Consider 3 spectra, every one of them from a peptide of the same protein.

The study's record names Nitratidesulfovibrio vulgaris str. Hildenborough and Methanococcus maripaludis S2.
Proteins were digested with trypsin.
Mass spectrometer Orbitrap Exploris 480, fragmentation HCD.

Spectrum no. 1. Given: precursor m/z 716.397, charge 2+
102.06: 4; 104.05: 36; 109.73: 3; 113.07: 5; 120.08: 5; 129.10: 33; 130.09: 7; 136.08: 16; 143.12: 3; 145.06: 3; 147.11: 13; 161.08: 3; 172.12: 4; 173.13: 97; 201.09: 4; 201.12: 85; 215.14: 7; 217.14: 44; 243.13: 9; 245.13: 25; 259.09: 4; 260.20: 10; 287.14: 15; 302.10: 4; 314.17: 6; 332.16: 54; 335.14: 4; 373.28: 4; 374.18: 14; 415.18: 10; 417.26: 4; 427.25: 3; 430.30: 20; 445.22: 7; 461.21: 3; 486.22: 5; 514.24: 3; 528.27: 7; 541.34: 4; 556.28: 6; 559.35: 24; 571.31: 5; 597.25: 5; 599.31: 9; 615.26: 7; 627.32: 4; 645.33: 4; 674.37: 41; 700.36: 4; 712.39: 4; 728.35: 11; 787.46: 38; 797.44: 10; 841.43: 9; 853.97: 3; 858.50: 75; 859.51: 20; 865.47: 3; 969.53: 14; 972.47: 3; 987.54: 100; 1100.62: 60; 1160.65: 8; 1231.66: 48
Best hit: SIMLEAIDEGLIK [99%]
Peak labels:
- immonium E, 102.06
- immonium M, 104.05
- y1-H2O, 129.10
- y1-NH3, 130.09
- y1, 147.11
- a2, 173.13
- int. EA, 201.09
- b2, 201.12
- int. LE-CO, 215.14
- int. IM-CO, 217.14
- int. LE, 243.13
- int. IM, 245.13
- y2, 260.20
- int. DEG, 302.10
- int. LEA, 314.17
- b3, 332.16
- y3, 373.28
- int. MLE, 374.18
- int. IDEG, 415.18
- y4, 430.30
- int. MLEA, 445.22
- y5-H2O, 541.34
- b5-H2O, 556.28
- y5, 559.35
- b6-H2O, 627.32
- b6, 645.33
- y6, 674.37
- y7, 787.46
- y8, 858.50
- y9-H2O, 969.53
- y9, 987.54
- y10, 1100.62
- y11, 1231.66

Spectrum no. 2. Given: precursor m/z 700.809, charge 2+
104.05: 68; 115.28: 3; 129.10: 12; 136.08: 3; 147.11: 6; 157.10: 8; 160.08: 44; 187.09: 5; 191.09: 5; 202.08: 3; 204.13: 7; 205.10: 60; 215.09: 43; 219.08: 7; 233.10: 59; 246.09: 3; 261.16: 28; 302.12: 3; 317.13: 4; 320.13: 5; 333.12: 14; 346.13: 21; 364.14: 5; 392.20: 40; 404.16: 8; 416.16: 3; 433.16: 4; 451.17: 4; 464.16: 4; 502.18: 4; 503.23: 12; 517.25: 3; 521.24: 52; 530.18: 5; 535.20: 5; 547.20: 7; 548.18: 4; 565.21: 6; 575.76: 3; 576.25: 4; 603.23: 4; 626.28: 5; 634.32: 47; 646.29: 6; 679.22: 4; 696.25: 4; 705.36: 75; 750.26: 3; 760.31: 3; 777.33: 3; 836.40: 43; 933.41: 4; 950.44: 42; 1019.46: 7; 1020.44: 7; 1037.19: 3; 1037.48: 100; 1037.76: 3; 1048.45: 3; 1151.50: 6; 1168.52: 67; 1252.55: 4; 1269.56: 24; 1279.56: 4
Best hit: MTMSNMAIEMGGK [99%]
Peak labels:
- immonium M, 104.05
- y1-H2O, 129.10
- y1, 147.11
- int. MS-CO, 191.09
- int. SN, 202.08
- y2, 204.13
- a2, 205.10
- b2-H2O, 215.09
- int. MS, 219.08
- b2, 233.10
- int. NM, 246.09
- y3, 261.16
- int. TMS-H2O, 302.12
- int. NMA, 317.13
- int. TMS, 320.13
- int. MSN, 333.12
- b3-H2O, 346.13
- b3, 364.14
- y4, 392.20
- int. SNMA, 404.16
- b4-H2O, 433.16
- b4, 451.17
- int. MSNM, 464.16
- y5-H2O, 503.23
- y5, 521.24
- b5-H2O, 547.20
- b5-NH3, 548.18
- b5, 565.21
- y11-H2O²⁺, 575.76
- y11-NH3²⁺, 576.25
- y12-H2O²⁺, 626.28
- y6, 634.32
- b6-NH3, 679.22
- b6, 696.25
- y7, 705.36
- b7-NH3, 750.26
- y8, 836.40
- y9-NH3, 933.41
- y9, 950.44
- y10-H2O, 1019.46
- y10-NH3, 1020.44
- y10, 1037.48
- y11-NH3, 1151.50
- y11, 1168.52
- y12-NH3, 1252.55
- y12, 1269.56

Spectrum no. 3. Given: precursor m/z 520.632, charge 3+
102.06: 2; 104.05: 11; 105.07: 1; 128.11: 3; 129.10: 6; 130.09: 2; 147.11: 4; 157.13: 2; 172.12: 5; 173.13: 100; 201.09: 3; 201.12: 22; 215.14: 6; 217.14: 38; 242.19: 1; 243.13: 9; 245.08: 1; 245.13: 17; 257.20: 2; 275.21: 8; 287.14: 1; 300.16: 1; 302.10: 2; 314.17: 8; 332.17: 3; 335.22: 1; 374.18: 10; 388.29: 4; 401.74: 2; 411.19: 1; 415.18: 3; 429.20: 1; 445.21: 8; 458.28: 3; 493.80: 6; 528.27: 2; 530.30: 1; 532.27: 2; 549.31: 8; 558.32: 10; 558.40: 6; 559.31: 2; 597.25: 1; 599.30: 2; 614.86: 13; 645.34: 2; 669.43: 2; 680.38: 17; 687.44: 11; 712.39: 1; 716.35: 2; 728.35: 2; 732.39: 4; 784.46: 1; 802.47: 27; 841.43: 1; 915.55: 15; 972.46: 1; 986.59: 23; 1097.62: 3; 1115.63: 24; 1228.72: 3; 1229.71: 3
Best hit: SIMLEAIDEGLIKK [99%]
Peak labels:
- immonium E, 102.06
- immonium M, 104.05
- y1-H2O, 129.10
- y1-NH3, 130.09
- y1, 147.11
- a2, 173.13
- int. EA, 201.09
- b2, 201.12
- int. LE-CO, 215.14
- int. IM-CO, 217.14
- int. IK, 242.19
- int. LE, 243.13
- int. DE, 245.08
- int. IM, 245.13
- y2-H2O, 257.20
- y2, 275.21
- int. AID, 300.16
- int. DEG, 302.10
- int. LEA, 314.17
- b3, 332.17
- y6-H2O²⁺, 335.22
- int. MLE, 374.18
- y3, 388.29
- y7²⁺, 401.74
- int. IDEG, 415.18
- int. EAID, 429.20
- int. MLEA, 445.21
- y8²⁺, 458.28
- y9²⁺, 493.80
- y10-H2O²⁺, 549.31
- y10²⁺, 558.32
- y5, 558.40
- y11²⁺, 614.86
- y6-H2O, 669.43
- y12²⁺, 680.38
- y6, 687.44
- y7-H2O, 784.46
- y7, 802.47
- y8, 915.55
- y9, 986.59
- y10-H2O, 1097.62
- y10, 1115.63
- y11, 1228.72

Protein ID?
3-isopropylmalate dehydratase large subunit (leuC, Q6LY44, Methanococcus maripaludis).

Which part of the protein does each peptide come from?
MTMSNMAIEMGGK (211-223), SIMLEAIDEGLIK (339-351), SIMLEAIDEGLIKK (339-352).

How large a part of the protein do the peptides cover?
6% (27 of 424 residues).